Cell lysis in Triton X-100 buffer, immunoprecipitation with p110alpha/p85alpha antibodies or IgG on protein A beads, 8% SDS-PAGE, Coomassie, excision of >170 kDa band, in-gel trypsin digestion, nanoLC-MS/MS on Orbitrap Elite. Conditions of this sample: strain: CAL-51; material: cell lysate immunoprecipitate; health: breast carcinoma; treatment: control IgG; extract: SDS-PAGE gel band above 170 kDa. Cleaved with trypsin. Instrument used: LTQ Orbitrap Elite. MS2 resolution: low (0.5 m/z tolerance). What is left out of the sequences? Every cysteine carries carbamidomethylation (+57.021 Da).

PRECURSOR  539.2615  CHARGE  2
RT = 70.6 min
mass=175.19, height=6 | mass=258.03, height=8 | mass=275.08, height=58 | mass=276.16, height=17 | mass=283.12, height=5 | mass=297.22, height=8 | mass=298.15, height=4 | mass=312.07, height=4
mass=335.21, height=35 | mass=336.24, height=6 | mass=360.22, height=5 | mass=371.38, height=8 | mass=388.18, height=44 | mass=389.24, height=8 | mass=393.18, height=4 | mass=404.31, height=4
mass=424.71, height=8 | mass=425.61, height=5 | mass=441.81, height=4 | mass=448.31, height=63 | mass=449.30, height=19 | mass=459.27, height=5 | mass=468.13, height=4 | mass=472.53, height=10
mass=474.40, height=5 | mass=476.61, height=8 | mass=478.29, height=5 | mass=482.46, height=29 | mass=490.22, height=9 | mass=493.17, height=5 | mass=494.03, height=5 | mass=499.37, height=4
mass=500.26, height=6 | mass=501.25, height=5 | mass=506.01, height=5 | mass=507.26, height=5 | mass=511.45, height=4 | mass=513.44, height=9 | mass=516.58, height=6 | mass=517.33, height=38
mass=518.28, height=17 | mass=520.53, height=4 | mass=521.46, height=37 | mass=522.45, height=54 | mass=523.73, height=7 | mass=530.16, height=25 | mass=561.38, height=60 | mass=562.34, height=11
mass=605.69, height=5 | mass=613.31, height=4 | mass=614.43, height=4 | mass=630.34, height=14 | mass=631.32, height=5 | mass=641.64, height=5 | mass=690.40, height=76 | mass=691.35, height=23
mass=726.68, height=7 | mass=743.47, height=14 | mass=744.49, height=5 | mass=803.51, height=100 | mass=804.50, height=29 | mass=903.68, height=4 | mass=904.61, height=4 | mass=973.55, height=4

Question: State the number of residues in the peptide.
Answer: Number of residues: 8.

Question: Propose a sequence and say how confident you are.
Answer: NCLEILCR, secure

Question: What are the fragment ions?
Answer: 175.19 [y1], 258.03 [b2-NH3], 275.08 [b2], 335.21 [y2], 360.22 [a3], 388.18 [b3], 389.24 [b3 isotope], 448.31 [y3], 449.30 [y3 isotope], 482.46 [y7++], 500.26 [b4-NH3], 517.33 [b4], 518.28 [b4 isotope], 530.16 [parent-H2O++], 561.38 [y4], 562.34 [y4 isotope], 613.31 [b5-NH3], 630.34 [b5], 631.32 [b5 isotope], 690.40 [y5], 691.35 [y5 isotope], 743.47 [b6], 744.49 [b6 isotope], 803.51 [y6], 804.50 [y6 isotope]

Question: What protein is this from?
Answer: Cortactin-binding protein 2 (CTTNBP2, Q8WZ74), residues 927 to 934.

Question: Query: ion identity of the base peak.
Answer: The annotation at m/z 803.51 is y6, which stands for the last 6 residues (LEILCR), charge 1+.